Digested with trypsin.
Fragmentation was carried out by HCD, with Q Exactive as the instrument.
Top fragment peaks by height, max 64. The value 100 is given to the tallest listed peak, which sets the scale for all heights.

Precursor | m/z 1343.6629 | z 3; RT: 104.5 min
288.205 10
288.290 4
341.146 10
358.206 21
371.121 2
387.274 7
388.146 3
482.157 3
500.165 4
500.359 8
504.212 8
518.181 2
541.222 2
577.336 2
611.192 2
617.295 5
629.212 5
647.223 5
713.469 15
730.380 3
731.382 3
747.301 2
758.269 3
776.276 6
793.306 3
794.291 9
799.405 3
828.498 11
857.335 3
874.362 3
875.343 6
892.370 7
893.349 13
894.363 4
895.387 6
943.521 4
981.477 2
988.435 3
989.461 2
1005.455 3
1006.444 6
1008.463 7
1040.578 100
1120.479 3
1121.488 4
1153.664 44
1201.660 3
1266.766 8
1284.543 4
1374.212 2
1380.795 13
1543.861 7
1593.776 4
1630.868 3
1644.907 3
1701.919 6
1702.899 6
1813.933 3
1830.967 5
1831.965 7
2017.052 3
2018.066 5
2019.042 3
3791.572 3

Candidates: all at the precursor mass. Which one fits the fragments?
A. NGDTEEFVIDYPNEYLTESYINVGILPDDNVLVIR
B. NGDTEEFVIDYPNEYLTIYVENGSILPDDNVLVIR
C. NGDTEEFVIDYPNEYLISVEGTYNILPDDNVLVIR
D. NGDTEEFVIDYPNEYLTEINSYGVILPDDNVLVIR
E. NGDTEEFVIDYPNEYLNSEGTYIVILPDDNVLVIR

Choice C (NGDTEEFVIDYPNEYLISVEGTYNILPDDNVLVIR). Totals of matched b and y ions: 15 for A, 15 for B, 21 for C, 15 for D and 15 for E.

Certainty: 99%
Fragment assignments:
m/z 288.205: y2
m/z 341.146: internal-PNE
m/z 371.121: b4-17
m/z 387.274: y3
m/z 388.146: b4
m/z 500.165: b5-17
m/z 500.359: y4
m/z 504.212: internal-YPNE
m/z 577.336: y10^2
m/z 617.295: internal-PNEYL
m/z 629.212: b6-17
m/z 713.469: y6
m/z 730.380: internal-PNEYLI
m/z 776.276: b7-17
m/z 793.306: b7
m/z 828.498: y7
m/z 874.362: b8-18
m/z 875.343: b8-17
m/z 892.370: b8
m/z 943.521: y8
m/z 988.435: b9-17
m/z 1005.455: b9
m/z 1040.578: y9
m/z 1120.479: b10
m/z 1153.664: y10
m/z 1266.766: y11
m/z 1380.795: y12
m/z 1543.861: y13
m/z 1644.907: y14
m/z 1701.919: y15
m/z 1813.933: y16-17
m/z 1830.967: y16
m/z 1831.965: y16 iso1
m/z 2017.052: y18
m/z 2018.066: y18 iso1